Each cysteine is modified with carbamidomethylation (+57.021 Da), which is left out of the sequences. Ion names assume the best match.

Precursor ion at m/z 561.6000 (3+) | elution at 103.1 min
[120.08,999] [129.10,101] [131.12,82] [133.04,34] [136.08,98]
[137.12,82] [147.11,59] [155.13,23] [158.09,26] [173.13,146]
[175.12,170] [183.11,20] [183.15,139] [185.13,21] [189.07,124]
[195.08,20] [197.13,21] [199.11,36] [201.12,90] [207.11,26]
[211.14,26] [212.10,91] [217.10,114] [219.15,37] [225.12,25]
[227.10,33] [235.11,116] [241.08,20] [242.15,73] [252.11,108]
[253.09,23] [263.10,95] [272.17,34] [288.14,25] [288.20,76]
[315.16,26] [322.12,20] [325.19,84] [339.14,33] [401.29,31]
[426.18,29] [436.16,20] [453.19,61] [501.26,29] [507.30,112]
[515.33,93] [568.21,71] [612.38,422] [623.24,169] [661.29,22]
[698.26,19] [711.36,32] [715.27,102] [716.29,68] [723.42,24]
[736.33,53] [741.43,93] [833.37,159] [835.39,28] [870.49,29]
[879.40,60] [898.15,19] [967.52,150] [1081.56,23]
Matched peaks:
- 120.08: imm(F)
- 612.38: y5
- 175.12: y1
- 967.52: y8
- 235.11: a2
- 252.11: int(NH)
- 263.10: b2
- 515.33: y4
- 741.43: y6
- 212.10: int(NP)
- 325.19: int(PNI)
- 288.20: y2
- 453.19: int(SNHN)
- 199.11: int(PE-CO)
- 339.14: int(SNH)
- 227.10: int(PE)
- 401.29: y3
- 158.09: y1-NH3
- 723.42: y6-H2O
- 1081.56: y9
- 698.26: b6-NH3
Putative peptide: FDSNHNPEEPNIIR at M+1 [tentative, 50%]; alternatively FDSN[+0.9840]HNPEEPNIIR [speculative, 30%]; alternatively FDSNHN[+0.9840]PEEPNIIR [speculative, 10%]
Source protein: Erbin (ERBIN, Q96RT1)
Location: 946-959
Species: Homo sapiens
Neutral mass: 1681.778 Da (M+1 peak)

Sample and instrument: The sample originates from Homo sapiens. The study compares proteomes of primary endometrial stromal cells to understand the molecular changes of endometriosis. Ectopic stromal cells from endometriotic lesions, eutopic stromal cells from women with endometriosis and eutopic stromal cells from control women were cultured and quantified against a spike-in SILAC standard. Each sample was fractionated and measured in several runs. Primary stromal cell lysates mixed with a heavy SILAC spike-in standard, digested, fractionated into about 6 fractions and analysed by LC-MS/MS on a Q Exactive Orbitrap. Conditions of this sample: method: SILAC spike-in standard, Q Exactive LC-MS/MS. The peptides result from digestion with trypsin. Method used for fragmentation: HCD.